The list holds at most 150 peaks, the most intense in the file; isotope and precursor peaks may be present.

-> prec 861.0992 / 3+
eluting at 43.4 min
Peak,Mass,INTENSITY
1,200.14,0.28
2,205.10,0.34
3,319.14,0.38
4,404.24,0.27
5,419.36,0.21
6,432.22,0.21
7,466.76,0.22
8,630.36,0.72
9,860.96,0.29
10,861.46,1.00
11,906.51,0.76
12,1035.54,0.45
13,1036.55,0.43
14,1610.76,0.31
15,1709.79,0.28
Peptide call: GFNIINNVVDTNNMEYINLIDR [0.90]
Elemental formula: C112H177N31O37S
Calculated monoisotopic mass: 2580.2642 Da
Explained intensity: 63%
Bond coverage: 8 of 21
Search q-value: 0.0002
Measured neutral mass: 2580.276 Da
Fragment matches:
- b2, 205.10
- b3, 319.14
- b4, 432.22
- y5, 630.36
- y7, 906.51
- y8, 1035.54
- y8 iso1, 1036.55
- y13, 1610.76
- y14, 1709.79

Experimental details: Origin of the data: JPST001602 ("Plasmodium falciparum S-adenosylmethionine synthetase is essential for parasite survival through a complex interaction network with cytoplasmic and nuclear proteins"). Sample conditions: organism: Plasmodium falciparum; strain: NF54; extract: streptavidin pull-down of biotinylated proteins; method: nanoLC-MS/MS Orbitrap Exploris 480 DDA positive mode. Cleaved with trypsin. Fragmentation technique: HCD.